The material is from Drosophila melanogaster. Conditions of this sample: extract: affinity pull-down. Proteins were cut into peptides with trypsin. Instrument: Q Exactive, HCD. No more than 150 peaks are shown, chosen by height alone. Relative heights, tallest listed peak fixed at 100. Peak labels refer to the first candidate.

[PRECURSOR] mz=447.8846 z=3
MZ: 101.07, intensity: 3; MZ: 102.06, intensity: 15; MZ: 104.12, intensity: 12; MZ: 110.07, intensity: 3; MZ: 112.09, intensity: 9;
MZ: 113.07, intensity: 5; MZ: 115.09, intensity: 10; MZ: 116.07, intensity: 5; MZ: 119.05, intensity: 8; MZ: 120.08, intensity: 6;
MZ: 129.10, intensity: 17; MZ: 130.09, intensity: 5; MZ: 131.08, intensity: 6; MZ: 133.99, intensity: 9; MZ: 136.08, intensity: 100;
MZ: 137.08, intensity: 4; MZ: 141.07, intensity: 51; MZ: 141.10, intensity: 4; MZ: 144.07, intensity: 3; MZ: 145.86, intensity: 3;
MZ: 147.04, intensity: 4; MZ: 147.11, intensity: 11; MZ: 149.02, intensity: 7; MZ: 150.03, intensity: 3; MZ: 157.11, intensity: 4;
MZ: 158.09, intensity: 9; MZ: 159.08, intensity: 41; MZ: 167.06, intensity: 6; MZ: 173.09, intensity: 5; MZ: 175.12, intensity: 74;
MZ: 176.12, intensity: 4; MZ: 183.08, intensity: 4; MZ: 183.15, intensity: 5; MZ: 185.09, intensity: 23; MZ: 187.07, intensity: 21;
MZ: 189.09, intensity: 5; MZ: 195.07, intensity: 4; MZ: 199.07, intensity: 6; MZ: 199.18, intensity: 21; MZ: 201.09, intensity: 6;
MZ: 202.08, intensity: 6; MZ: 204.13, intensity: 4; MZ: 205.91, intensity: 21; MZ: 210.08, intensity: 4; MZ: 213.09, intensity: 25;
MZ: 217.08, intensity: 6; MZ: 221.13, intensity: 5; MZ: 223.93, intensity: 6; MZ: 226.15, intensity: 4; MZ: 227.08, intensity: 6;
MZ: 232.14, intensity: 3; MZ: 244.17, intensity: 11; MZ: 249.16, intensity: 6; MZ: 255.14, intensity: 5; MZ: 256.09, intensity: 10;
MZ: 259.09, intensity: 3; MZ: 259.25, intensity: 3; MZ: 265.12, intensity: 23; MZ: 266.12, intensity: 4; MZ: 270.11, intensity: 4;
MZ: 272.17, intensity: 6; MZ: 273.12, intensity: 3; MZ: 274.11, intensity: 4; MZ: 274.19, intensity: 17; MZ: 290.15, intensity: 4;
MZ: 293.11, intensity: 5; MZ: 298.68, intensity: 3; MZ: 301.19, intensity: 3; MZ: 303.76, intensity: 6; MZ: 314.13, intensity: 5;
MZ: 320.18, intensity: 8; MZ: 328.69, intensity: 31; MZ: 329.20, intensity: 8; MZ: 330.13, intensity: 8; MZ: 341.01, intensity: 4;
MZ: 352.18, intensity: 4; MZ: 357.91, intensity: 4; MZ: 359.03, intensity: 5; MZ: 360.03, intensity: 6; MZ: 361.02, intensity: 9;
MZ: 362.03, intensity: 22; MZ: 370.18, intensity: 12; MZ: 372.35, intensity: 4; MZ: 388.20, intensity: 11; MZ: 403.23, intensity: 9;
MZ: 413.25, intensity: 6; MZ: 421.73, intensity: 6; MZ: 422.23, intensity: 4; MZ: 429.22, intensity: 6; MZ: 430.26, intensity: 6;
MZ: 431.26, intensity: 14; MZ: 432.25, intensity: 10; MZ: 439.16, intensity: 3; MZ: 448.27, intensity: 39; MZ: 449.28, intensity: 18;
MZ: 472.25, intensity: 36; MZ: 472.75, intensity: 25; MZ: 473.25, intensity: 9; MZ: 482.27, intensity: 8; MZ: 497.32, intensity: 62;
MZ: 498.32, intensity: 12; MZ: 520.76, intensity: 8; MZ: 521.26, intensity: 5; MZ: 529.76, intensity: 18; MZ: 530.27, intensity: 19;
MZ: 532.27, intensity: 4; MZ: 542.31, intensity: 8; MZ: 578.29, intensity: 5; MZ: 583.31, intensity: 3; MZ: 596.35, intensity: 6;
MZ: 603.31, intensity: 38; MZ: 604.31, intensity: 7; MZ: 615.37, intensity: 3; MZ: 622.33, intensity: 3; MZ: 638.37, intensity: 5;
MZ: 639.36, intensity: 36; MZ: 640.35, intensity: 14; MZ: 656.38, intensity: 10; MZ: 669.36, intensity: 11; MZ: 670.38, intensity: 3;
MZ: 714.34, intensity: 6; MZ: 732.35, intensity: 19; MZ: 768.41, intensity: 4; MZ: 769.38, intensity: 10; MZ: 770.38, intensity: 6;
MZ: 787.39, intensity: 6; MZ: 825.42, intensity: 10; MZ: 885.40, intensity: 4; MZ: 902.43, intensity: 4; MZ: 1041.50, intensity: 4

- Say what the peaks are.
  y1 +R = 175.12 | y2 +D = 290.15 | y5 +PIR = 656.38 | y5 2+ = 328.69 | y7 2+ +GE = 421.73 | y8 2+ +T = 472.25 | y9 2+ +D = 529.76 | y10 2+ +P = 578.29 | b2 +AD = 187.07 | y1-H2O = 157.11 | y1-NH3 = 158.09 | y2-NH3 = 273.12 | y3-NH3 = 429.22 | y4-NH3 = 542.31 | y5-H2O = 638.37 | y5-NH3 = 639.36 | y5-NH3 2+ = 320.18 | y7-NH3 = 825.42 | y9-NH3 = 1041.50 | y9-H2O 2+ = 520.76 | a2 = 159.08 | internal DTG-H2O = 256.09 | internal DTG = 274.11 | internal PDT = 314.13 | internal PIRD = 482.27 | E immonium = 102.06 | R-NH3 immonium = 112.09 | y1 isotope = 176.12 | y5 2+ isotope = 329.20 | y7 2+ isotope = 422.23 | y8 2+ isotope = 472.75 | y8 2+ 2nd isotope = 473.25 | y9-H2O 2+ isotope = 521.26 | y9 2+ isotope = 530.27

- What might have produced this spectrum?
  ADPDTGEPIRDR
Certainty: high, 99%
Not ruled out: nothing close
Probably mixed in: YEAEEVR, charge 2, m/z 448.21; its peaks: y2 = 274.19 | b2 = 293.11 | y3 = 403.23 | y4 = 532.27 | y5 = 603.31 | y6 = 732.35